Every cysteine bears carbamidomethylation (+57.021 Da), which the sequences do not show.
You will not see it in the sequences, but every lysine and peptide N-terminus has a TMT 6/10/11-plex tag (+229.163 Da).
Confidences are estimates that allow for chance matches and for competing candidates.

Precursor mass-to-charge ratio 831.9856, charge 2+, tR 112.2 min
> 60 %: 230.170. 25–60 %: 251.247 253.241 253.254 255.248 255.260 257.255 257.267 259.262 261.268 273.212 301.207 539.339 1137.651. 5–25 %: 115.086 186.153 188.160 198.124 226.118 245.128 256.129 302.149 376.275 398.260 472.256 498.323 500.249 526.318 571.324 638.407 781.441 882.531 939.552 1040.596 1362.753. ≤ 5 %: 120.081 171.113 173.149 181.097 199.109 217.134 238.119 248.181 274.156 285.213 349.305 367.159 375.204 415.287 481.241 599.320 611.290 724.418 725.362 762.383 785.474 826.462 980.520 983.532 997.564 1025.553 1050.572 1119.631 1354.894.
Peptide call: APQPTGPFVYK (99%)
Modifications: only the fixed ones
Calculated monoisotopic mass: 1661.9547 Da
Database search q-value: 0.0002
Precursor neutral mass: 1661.957 Da
Order taken from the database: none
Annotation: 230.170 = cleaved tag | 273.212 = a1 | 301.207 = b1 | 539.339 = y2 | 1137.651 = y8 | 939.552 = y6 | 526.318 = b3 | 376.275 = y1 | 638.407 = y3 | 498.323 = a3 | 882.531 = y5 | 1040.596 = y7 | 398.260 = b2 | 500.249 = internal PTGPF | 781.441 = b6 | 256.129 = internal PTG | 302.149 = internal GPF | 1362.753 = y10 | 599.320 = internal PTGPFV | 724.418 = b5 | 785.474 = y4 | 1025.553 = b8 | 997.564 = a8 | 238.119 = internal PTG-H2O | 1119.631 = y8-H2O | 120.081 = imm F | 481.241 = internal PQPTG

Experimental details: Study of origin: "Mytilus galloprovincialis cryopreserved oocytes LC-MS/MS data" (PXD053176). Organism of origin: Mytilus galloprovincialis. Recorded for this sample: material: oocytes; multiplexed conditions: seawater control, DMSO 1.5 M, ethylene glycol 1.5 M, each cryoprotectant with flash freezing or monitored slow freezing; fraction: 7. Protease: trypsin. Spectra from LTQ Orbitrap Elite.